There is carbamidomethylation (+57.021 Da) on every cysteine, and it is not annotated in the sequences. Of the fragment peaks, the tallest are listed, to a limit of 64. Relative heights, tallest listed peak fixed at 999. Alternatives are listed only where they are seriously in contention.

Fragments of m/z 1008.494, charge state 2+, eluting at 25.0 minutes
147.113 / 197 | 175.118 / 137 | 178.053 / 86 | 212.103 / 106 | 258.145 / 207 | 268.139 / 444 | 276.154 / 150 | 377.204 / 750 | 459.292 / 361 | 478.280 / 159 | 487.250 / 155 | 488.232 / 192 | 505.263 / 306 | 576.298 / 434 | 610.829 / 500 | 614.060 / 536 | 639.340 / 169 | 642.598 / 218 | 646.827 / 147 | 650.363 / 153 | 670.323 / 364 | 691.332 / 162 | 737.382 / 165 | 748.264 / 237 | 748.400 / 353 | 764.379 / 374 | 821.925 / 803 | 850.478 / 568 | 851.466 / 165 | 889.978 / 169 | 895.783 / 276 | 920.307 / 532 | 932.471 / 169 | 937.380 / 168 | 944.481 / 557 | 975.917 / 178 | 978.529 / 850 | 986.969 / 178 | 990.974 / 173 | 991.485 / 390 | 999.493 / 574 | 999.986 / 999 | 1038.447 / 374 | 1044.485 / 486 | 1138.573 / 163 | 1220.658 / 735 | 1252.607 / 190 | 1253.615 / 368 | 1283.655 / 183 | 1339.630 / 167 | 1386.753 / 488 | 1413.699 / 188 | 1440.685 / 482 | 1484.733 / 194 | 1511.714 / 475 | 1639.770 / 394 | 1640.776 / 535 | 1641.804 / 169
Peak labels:
147.113	y1
276.154	y2
377.204	y3
505.263	y4
576.298	y5
764.379	y7
1038.447	y9
268.139	b2
478.280	b4
650.363	b6
737.382	b7
850.478	b8
978.529	b9
1138.573	b10
1252.607	b11
1339.630	b12
670.323	b12 2+
1440.685	b13
1511.714	b14
1639.770	b15
258.145	y2-H2O
487.250	y4-H2O
488.232	y4-NH3
944.481	y17-NH3 2+
999.493	precursor-H2O 2+
999.986	precursor-NH3 2+
1640.776	b15 isotope
Match: (pyro)-QRPLTASLQCNSTAQTEK
Match probability: 99%
Not ruled out: n/a
PTMs: cyclisation to pyroglutamate on the N-terminus
Monoisotopic mass: 2014.9742 Da
Intensity explained: 53%
Bonds covered: 14 of 17
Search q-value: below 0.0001
Protein match: CGG triplet repeat-binding protein 1 (CGGBP1, Q9UFW8)
Protein's organism: Homo sapiens
Measured neutral mass: 2014.973 Da

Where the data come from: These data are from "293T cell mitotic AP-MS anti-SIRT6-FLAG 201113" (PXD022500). Sample species: Homo sapiens. The sample: strain: HEK293T; material: cells; treatment: paclitaxel (mitotic arrest); time: mitosis; medium: DMEM with 10% fetal bovine serum; extract: anti-FLAG immunoprecipitation, in-gel digest. Digestion: trypsin. Tandem mass spectra were obtained on Q Exactive HF by means of HCD fragmentation.